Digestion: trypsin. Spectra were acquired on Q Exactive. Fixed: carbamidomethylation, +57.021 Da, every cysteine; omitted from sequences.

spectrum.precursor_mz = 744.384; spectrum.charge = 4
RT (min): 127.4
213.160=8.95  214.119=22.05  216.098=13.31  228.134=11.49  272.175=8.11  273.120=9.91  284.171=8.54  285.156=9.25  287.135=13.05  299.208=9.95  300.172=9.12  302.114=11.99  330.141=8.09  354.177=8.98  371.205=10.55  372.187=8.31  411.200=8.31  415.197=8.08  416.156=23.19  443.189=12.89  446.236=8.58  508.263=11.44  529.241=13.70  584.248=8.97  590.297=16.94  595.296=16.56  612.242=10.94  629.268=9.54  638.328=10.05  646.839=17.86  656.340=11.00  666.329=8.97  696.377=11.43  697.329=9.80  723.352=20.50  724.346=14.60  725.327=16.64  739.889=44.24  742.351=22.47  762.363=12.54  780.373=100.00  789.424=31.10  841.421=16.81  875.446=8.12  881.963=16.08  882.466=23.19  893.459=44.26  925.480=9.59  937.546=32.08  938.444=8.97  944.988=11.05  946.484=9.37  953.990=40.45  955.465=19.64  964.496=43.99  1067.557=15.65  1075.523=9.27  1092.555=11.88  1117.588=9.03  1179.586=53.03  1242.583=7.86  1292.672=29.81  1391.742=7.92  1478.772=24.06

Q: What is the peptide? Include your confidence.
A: GGVNDWLVGGLGSGQVSVLSQALGGASHSHK
ID confidence: confident

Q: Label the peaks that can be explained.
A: 780.373 -> y8+, 1179.586 -> y12+, 893.459 -> y9+, 739.889 -> y15++, 964.496 -> y10+, 953.990 -> y20++, 789.424 -> y16++, 1292.672 -> y13+, 1478.772 -> y15+, 416.156 -> internal NDW, 882.466 -> y18++ iso1, 742.351 -> b7+, 214.119 -> b3+, 723.352 -> y7+, 955.465 -> b10+, 646.839 -> y13++, 590.297 -> y12++, 841.421 -> b8+, 725.327 -> b7-NH3+, 595.296 -> y5+, 881.963 -> y18++, 1067.557 -> y23++, 724.346 -> b7-H2O+, 529.241 -> internal NDWL, 216.098 -> internal SQ, 287.135 -> internal SQA, 443.189 -> b5+, 762.363 -> y8-H2O+, 302.114 -> internal DW, 1092.555 -> y11+, 228.134 -> internal QV, 508.263 -> y4+, 696.377 -> y14++, 944.988 -> y20-H2O++, 612.242 -> b6-NH3+, 371.205 -> y3+, 638.328 -> y13-NH3++, 273.120 -> internal SGQ, 925.480 -> y19++, 629.268 -> b6+, 946.484 -> y10-H2O+, 1075.523 -> y11-NH3+, 285.156 -> internal GQV, 300.172 -> internal WL, 354.177 -> y3-NH3+, 666.329 -> y6+, 938.444 -> b10-NH3+, 213.160 -> internal LV, 284.171 -> y2+, 372.187 -> internal SGQV, 875.446 -> y9-H2O+, 272.175 -> internal WL-CO, 330.141 -> internal GSGQ, 415.197 -> a5+, 1391.742 -> y14+

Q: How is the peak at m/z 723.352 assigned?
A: m/z: 723.352 | Ion: y7+ | Description: the last 7 residues (GASHSHK), charge 1+

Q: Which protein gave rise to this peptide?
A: NIF3-like protein 1 (nif3l1, A0A8C4DXX1), residues 194 to 224.

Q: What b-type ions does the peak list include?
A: b3, b5, b6, b7, b8 and b10.